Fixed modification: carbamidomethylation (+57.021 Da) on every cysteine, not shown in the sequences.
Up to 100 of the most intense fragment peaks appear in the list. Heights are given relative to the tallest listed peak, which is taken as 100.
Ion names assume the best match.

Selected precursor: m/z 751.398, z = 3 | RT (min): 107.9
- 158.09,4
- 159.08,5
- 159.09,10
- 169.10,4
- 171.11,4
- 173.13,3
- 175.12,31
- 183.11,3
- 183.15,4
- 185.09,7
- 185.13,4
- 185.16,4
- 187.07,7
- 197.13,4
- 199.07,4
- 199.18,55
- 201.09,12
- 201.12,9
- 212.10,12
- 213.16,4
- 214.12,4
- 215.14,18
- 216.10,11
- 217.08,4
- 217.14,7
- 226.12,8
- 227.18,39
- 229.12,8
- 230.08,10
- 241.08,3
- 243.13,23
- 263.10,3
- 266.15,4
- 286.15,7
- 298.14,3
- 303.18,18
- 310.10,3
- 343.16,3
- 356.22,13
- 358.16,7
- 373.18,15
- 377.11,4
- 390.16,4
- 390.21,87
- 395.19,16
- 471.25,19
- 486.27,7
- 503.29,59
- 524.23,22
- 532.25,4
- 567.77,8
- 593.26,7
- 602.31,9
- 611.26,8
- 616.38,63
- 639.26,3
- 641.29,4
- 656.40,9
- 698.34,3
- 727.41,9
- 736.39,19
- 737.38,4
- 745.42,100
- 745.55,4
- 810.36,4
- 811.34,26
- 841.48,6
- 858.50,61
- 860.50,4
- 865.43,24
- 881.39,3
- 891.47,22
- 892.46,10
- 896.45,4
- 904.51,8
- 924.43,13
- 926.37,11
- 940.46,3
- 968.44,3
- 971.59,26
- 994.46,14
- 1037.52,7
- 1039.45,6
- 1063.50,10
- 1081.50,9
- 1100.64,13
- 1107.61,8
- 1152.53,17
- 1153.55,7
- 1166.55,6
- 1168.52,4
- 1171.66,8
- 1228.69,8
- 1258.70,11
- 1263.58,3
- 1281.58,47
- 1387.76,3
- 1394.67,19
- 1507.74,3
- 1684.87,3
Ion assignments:
- 158.09: y(1)-NH3
- 159.08: internal SA
- 169.10: internal PA
- 173.13: internal LS-CO
- 175.12: y(1)
- 183.11: internal LS-H2O
- 199.07: internal ES-H2O
- 199.18: a(2)
- 201.09: internal AE
- 201.12: internal LS
- 215.14: internal LE-CO
- 216.10: internal SQ
- 217.08: internal ES
- 227.18: b(2)
- 243.13: internal LE
- 266.15: internal PPA
- 286.15: y(2)-NH3
- 298.14: internal PAE
- 303.18: y(2)
- 356.22: b(3)
- 358.16: internal LED
- 373.18: y(3)-NH3
- 390.21: y(3)
- 395.19: internal PPAE
- 471.25: b(4)
- 486.27: y(4)-NH3
- 503.29: y(4)
- 524.23: internal PPAEE
- 611.26: internal PPAEES
- 616.38: y(5)
- 727.41: y(6)-H2O
- 736.39: b(7)
- 745.42: y(6)
- 841.48: y(7)-NH3
- 858.50: y(7)
- 865.43: b(8)
- 891.47: y(16)²⁺
- 940.46: y(17)-NH3²⁺
- 971.59: y(8)
- 1063.50: b(10)-H2O
- 1081.50: b(10)
- 1100.64: y(9)
- 1152.53: b(11)
- 1171.66: y(10)
- 1258.70: y(11)
- 1263.58: b(12)-H2O
- 1281.58: b(12)
- 1394.67: b(13)
- 1507.74: b(14)
- 1684.87: y(15)
Plausible peptides:
1. LLEDPPAEESAELLELLSQR: almost certain, 99%
Calculated monoisotopic mass: 2251.1584 Da
Share of listed intensity explained: 76%
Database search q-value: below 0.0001
From protein: aconitate hydratase (PANT1444_LOCUS17584, A0A7S0HWX6)
Residues: 72-91
Protein's organism: Phaeocystis antarctica
Observed mass: 2251.172 Da
Order not shown by the fragments: P6-A7

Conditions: The origin of the sample is Phaeocystis antarctica. The proteins had been digested by trypsin. Mass spectrometer used: Q Exactive.